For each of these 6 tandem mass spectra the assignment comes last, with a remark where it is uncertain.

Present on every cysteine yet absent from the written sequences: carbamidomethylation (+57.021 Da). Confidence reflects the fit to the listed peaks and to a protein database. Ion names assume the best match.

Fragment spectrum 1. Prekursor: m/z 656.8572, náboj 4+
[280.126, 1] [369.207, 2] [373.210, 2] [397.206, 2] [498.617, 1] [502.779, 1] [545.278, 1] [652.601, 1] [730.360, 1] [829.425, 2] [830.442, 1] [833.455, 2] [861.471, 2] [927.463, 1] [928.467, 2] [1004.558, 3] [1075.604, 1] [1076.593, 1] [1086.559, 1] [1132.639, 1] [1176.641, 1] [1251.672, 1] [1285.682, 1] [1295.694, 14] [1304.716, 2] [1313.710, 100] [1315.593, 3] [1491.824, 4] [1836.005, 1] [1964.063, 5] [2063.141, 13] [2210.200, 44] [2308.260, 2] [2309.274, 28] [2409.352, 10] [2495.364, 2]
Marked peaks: y8 = 1004.558; y8^2 = 502.779; y9 = 1132.639; y10 = 1295.694; y12 = 1491.824; y15 = 1836.005; y16 = 1964.063; y17 = 2063.141; y18 = 2210.200; y19 = 2309.274; y21 = 2495.364; y6-NH3 = 833.455; b4-H2O = 397.206; precursor-NH3^4 = 652.601
Suggested sequence: ESVVFVQTDKPVYKPGQSVK(hib)FR (doubtful)

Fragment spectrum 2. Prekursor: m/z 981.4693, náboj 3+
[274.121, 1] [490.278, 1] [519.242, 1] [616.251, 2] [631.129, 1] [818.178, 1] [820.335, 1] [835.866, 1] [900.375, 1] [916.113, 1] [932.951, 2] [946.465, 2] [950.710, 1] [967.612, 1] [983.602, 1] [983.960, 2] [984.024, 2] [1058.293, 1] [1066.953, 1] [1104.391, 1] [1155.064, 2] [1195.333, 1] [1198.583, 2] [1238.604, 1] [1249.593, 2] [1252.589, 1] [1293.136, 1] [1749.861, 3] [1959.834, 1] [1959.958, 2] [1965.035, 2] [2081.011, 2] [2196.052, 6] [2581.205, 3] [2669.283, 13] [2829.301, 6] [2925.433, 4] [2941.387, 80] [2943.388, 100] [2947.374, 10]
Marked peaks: y14 = 1749.861; y17 = 2081.011; y18 = 2196.052; y19^2 = 1155.064; y20^2 = 1198.583; y22 = 2669.283; y23 = 2829.301; b2 = 274.121; b14^2 = 835.866; b21 = 2581.205; b5-H2O = 616.251
Suggested sequence: ICSWSLDMLSHPQDSMELVHK(hib)QSK (doubtful)

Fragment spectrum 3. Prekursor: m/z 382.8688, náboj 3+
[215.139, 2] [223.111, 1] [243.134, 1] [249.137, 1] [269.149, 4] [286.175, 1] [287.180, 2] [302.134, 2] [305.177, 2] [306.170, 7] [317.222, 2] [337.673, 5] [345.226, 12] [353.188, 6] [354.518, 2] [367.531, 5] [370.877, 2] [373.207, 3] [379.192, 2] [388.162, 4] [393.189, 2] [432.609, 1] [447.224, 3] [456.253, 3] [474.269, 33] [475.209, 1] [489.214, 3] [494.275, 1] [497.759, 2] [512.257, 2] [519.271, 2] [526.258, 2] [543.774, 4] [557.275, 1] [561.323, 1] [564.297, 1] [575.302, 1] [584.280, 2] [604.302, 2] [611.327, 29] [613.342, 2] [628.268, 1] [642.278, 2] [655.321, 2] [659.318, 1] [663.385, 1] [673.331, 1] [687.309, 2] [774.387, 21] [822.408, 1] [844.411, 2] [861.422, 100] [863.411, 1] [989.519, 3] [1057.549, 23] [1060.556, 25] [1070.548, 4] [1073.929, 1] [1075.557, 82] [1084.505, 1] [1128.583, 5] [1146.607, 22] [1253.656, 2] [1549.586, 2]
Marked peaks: y3 = 345.226; y4 = 474.269; y5 = 611.327; y5^2 = 306.170; y6 = 774.387; y7 = 861.422; y8 = 1075.557; b2 = 286.175; b3 = 373.207; b5 = 673.331; y4-H2O = 456.253; y6-NH3^2 = 379.192; y7-NH3 = 844.411; y8-H2O = 1057.549; b2-NH3 = 269.149; b5-H2O = 655.321; EI-CO internal = 215.139; EI internal = 243.134; SYH internal = 388.162
Suggested sequence: AK(hib)SYHEIGR (leaning)

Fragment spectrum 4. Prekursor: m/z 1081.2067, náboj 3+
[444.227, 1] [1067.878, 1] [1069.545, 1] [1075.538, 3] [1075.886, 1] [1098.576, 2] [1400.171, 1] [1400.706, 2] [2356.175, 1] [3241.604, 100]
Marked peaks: y21^2 = 1098.576; y22 = 2356.175; b5 = 444.227; precursor-NH3^3 = 1075.538; precursor = 3241.604
Suggested sequence: MVAAATNNLCEAANAAVQGHASQEK(hib)LISSAK (doubtful)

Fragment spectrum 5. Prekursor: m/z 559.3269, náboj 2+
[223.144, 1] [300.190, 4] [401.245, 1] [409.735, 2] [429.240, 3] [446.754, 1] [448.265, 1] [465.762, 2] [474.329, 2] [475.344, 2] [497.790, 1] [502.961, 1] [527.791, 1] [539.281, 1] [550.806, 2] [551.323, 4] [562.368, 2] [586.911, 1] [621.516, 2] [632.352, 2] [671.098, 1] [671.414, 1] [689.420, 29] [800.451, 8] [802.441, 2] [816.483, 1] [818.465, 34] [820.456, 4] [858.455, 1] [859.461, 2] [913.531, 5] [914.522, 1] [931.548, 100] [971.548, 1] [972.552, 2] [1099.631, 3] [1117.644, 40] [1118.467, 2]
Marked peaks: y3 = 474.329; y5 = 689.420; y6 = 818.465; y6^2 = 409.735; y7 = 931.548; b3 = 300.190; b4 = 429.240; b7 = 858.455; b8 = 971.548; y5-H2O = 671.414; y6-H2O = 800.451; y7-H2O = 913.531; y7-NH3 = 914.522; b5-H2O = 539.281; precursor-NH3^2 = 550.806; precursor = 1117.644; b8 M+1 = 972.552
Suggested sequence: SVLEQSK(hib)LK (fairly confident)
Mods: hydroxyisobutyrylation on K7
Monoisotopic mass: 1116.6390 Da
Backbone bonds with an ion: 6 of 8
Source protein: Heat shock 70 kDa protein 4 (Hspa4, Q61316)

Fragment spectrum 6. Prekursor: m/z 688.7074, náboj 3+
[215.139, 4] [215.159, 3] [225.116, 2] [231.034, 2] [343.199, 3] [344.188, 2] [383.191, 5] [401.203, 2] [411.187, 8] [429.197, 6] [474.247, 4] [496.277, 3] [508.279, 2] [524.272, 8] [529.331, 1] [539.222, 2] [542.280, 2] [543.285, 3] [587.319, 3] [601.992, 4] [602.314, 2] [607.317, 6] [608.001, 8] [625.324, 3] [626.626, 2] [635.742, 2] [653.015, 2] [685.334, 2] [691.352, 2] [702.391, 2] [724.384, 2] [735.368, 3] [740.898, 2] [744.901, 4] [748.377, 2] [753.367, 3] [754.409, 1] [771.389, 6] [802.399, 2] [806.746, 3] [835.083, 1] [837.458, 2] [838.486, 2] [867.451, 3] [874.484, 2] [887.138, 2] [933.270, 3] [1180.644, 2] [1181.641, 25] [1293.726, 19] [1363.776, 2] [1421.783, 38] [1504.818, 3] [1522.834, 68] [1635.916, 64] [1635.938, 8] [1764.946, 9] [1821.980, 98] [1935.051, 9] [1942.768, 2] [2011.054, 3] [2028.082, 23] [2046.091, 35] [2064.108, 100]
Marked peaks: y4 = 474.247; y5 = 587.319; y6 = 724.384; y7 = 837.458; y9 = 1180.644; y10 = 1293.726; y11 = 1421.783; y12 = 1522.834; y13 = 1635.916; y14 = 1764.946; y15 = 1821.980; y15^3 = 608.001; y16 = 1935.051; b4 = 429.197; b5 = 542.280; b7 = 771.389; y11-H2O^2 = 702.391; y12-H2O = 1504.818; b4-H2O = 411.187; b5-H2O = 524.272; b6-H2O = 625.324; b8-NH3 = 867.451; a2 = 215.139; a4 = 401.203; precursor = 2064.108; LTQ internal = 343.199
Suggested sequence: EIGELTQLK(hib)ELHIQGNR (fairly confident)
Mods: hydroxyisobutyrylation on K9
Monoisotopic mass: 2063.1011 Da
Backbone bonds with an ion: 12 of 16
Source protein: Ras suppressor protein 1 (Rsu1, Q01730)

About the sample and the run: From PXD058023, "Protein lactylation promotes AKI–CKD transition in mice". Sample origin: Mus musculus. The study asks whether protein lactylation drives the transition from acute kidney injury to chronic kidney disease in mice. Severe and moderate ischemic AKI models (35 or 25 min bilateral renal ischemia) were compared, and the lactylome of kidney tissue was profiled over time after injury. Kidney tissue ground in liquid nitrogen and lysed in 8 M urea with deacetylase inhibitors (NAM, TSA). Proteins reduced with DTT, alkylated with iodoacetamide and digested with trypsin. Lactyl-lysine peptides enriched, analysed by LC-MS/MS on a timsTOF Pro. Enzyme: trypsin. Recorded on timsTOF Pro. The peak lists were processed by MaxQuant, which moves fragments of known charge to their 1+ m/z.